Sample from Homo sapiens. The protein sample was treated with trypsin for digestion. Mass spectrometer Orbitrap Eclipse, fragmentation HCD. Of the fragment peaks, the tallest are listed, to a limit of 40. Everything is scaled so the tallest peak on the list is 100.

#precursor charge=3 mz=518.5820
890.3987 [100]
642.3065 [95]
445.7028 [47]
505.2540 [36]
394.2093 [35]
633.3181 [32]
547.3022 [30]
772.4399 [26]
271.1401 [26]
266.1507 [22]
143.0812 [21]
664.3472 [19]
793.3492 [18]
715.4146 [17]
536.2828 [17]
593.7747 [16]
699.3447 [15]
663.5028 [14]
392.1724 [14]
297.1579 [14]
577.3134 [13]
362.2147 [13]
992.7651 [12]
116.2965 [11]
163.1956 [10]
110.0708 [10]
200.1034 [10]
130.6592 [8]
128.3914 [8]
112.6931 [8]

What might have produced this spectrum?
AAQPPAQPC(cam)QLC(cam)GR
ID confidence: very strong, 99%

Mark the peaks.
y7 at 890.3987, y11²⁺ at 642.3065, y7²⁺ at 445.7028, y4 at 505.2540, int AQPP at 394.2093, y5 at 633.3181, b3 at 271.1401, int PPA at 266.1507, b2 at 143.0812, b7 at 664.3472, y6 at 793.3492, b6 at 536.2828, y10²⁺ at 593.7747, y3 at 392.1724, int AQP at 297.1579, int AQ at 200.1034

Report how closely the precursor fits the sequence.
The m/z calculates to 518.5819, so the error is +0.2 ppm.